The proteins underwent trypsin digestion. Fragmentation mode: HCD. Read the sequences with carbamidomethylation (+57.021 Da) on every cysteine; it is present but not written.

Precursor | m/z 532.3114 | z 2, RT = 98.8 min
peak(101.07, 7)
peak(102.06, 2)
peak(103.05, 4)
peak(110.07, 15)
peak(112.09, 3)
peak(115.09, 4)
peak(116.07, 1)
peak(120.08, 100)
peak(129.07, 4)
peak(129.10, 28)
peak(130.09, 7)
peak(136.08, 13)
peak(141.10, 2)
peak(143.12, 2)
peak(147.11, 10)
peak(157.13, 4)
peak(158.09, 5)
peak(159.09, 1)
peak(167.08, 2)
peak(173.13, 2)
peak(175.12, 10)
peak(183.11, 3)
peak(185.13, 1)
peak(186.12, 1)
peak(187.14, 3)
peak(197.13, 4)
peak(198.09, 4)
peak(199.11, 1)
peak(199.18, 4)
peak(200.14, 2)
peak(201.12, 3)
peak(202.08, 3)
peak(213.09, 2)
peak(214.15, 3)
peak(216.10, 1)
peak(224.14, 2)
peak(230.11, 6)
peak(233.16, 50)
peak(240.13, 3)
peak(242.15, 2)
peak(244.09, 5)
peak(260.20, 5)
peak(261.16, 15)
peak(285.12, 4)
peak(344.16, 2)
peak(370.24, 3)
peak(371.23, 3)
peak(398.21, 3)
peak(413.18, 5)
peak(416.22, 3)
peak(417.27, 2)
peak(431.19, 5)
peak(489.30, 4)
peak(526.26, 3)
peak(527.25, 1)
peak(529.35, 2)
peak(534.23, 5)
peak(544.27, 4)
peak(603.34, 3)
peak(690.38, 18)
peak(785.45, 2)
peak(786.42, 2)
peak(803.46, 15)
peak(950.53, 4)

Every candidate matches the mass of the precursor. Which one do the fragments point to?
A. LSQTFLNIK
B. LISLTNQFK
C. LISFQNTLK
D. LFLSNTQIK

It is D, LFLSNTQIK. Compare the matched b and y ions: 5 for A, 2 for B, 4 for C and 8 for D.

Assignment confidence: 0.99
Assigned peaks: 101.07 -> immonium Q, 120.08 -> immonium F, 129.10 -> y1-H2O, 130.09 -> y1-NH3, 147.11 -> y1, 173.13 -> int(LS-CO), 183.11 -> int(LS-H2O), 198.09 -> int(NT-H2O), 201.12 -> int(LS), 202.08 -> int(SN), 214.15 -> int(QI-CO), 216.10 -> int(NT), 230.11 -> int(TQ), 233.16 -> a2, 242.15 -> int(QI), 260.20 -> y2, 261.16 -> b2, 344.16 -> int(NTQ), 370.24 -> y3-H2O, 371.23 -> y3-NH3, 416.22 -> int(LSNT), 431.19 -> int(SNTQ), 489.30 -> y4, 603.34 -> y5, 690.38 -> y6, 785.45 -> y7-H2O, 803.46 -> y7, 950.53 -> y8